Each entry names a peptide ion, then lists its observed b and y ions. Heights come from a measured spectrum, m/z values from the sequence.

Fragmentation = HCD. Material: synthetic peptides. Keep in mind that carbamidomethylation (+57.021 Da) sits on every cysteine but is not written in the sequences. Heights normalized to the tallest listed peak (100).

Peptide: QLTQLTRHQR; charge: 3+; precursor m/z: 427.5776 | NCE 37
175.119 84 y1
242.150 8 b2
298.672 4 y4 2+
303.178 13 y2
343.198 5 b3
349.196 20 y5 2+
405.738 44 y6 2+
440.236 35 y3
469.768 39 y7 2+
520.291 100 y8 2+
576.833 17 y9 2+

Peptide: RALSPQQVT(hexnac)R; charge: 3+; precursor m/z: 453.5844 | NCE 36
175.119 65 y1
228.146 5 b2
263.161 4 b5 2+
327.190 18 b6 2+
341.230 18 b3
391.219 8 b7 2+
428.262 100 b4
440.754 2 b8 2+
479.246 8 y2
525.314 5 b5
653.373 43 b6
706.373 24 y4
781.432 32 b7
880.500 12 b8

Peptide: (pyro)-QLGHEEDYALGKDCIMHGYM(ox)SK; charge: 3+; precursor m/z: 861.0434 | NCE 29
147.113 27 y1
234.145 36 y2
381.180 19 y3
419.204 81 b4
544.244 13 y4
548.246 60 b5
571.743 12 y9 2+
601.265 52 y5
629.257 8 y10 2+
677.289 34 b6
693.304 10 y11 2+
720.326 36 b13 2+
721.815 24 y12 2+
738.324 46 y6
778.357 18 y13 2+
792.316 86 b7
800.341 15 b14 2+
813.875 9 y14 2+
869.364 40 y7
895.407 24 y15 2+
922.403 7 b16 2+
952.921 9 y16 2+
955.379 60 b8
982.448 16 y8
990.933 13 b17 2+
1017.442 17 y17 2+
1026.416 100 b9
1081.963 21 y18 2+
1100.975 9 b19 2+
1139.500 35 b10
1142.479 17 y9
1196.522 19 b11
1257.506 29 y10
1442.623 12 y12

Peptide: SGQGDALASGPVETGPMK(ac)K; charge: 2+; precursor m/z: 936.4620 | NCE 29
145.061 2 b2
147.113 3 y1
273.119 8 b3
317.218 13 y2
330.141 5 b4
445.168 16 b5
516.205 17 b6
545.312 24 y4
602.333 34 y5
629.289 17 b7
700.326 10 b8
703.381 34 y6
787.358 3 b9
832.423 23 y7
844.380 2 b10
1028.544 39 y9
1085.566 72 y10
1172.598 92 y11
1243.635 100 y12
1356.719 32 y13
1427.756 12 y14
1542.783 2 y15
1599.805 7 y16